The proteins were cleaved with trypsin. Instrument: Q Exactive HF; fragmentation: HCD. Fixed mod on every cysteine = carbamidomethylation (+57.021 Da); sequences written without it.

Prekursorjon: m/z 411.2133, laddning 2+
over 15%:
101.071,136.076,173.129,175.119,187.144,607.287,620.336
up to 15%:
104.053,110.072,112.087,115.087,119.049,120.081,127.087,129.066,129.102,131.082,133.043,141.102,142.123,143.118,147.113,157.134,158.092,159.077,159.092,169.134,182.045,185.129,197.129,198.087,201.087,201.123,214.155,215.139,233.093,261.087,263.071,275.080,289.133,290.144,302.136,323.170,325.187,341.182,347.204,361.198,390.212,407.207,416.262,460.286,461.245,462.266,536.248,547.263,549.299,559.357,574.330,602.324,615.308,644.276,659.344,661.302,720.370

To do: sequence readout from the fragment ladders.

The neutral mass calculated from the precursor m/z 411.2133 and charge 2+ is 820.412 Da.

The y ions, taken from the C-terminus, build up from water plus a proton (19.018):
y1 175.119: +156.101 = R
y3 407.207: +232.088 = tentatively M + T, order unknown
y4 536.248: +129.041 = E
y5 607.287: +71.039 = A
y6 720.370: +113.083 = L/I
MH+ minus the last y ion: 101.05 = T

Partial sequence: TLAE(232.088 Da)R. Leu and Ile weigh the same, so both are written L.

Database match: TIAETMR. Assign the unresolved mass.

TM weighs 232.088, for the gap of 232.088.
Its calculated mass is 820.411 Da, and the precursor gives 820.412.

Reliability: 95%
Peaks accounted for: immonium M = 104.05, immonium R-NH3 = 112.09, IA-CO internal = 157.13, y(1)-NH3 = 158.09, y(1) = 175.12, IA internal = 185.13, a(2) = 187.14, b(2)-H2O = 197.13, AE internal = 201.09, b(2) = 215.14, y(2)-NH3 = 289.13, AET internal = 302.14, y(3) = 407.21, y(4) = 536.25, y(5) = 607.29, y(6) = 720.37